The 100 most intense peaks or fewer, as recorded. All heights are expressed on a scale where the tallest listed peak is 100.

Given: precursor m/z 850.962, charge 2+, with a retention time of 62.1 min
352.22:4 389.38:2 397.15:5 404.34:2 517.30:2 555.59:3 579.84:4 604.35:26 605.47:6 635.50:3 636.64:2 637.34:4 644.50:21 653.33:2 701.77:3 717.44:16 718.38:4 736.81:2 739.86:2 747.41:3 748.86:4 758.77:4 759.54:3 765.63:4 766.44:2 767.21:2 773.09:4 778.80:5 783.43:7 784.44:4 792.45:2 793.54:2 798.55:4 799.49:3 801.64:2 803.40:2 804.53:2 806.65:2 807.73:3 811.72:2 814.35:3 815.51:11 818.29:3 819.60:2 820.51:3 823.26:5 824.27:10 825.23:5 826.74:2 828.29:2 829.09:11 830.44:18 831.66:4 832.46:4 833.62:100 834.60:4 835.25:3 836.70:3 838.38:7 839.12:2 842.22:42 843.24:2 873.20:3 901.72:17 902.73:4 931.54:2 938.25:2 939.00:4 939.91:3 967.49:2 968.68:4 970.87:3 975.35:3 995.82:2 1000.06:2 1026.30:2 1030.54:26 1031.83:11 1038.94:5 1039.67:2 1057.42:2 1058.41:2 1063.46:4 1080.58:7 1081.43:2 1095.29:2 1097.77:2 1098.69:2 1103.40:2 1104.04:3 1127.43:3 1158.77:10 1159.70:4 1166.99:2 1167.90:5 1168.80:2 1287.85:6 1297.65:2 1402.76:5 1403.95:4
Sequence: [Carbamidomethyl]-QLDEKEALISQLTR (0.80)
Ion assignments:
- y(3), 389.38
- y(4), 517.30
- y(5), 604.35
- y(6), 717.44
- y(7), 830.44
- y(8), 901.72
- y(9), 1030.54
- y(10), 1158.77
- y(11), 1287.85
- y(11)(2+), 644.50
- y(12), 1402.76
- b(3)-NH3, 397.15
- b(5)-H2O, 653.33
- b(6)-NH3, 783.43
- b(8)-NH3, 967.49
- b(9)-NH3, 1080.58
- precursor-H2O(2+), 842.22
- y(5) iso1, 605.47
- y(6) iso1, 718.38
- b(6)-NH3 iso1, 784.44
- y(8) iso1, 902.73
- b(9)-NH3 iso1, 1081.43
- y(10) iso1, 1159.70
- y(12) iso1, 1403.95

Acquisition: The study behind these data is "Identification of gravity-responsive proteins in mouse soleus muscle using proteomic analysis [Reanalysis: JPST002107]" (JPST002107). Sample source (organism): Mus musculus. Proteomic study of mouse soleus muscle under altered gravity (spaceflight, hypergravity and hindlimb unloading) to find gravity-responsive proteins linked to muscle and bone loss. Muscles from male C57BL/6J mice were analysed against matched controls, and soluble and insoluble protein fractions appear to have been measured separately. Soleus muscle proteins, apparently split into soluble and insoluble fractions, tryptic digestion, LC-MS/MS data-dependent acquisition on LTQ Orbitrap Elite; Mascot search against UniProt, 1% FDR; label-free quantification in Progenesis. Digestion: trypsin. Fragmentation by CID; spectra measured on LTQ Orbitrap Elite. Fragment tolerance: 0.5 m/z.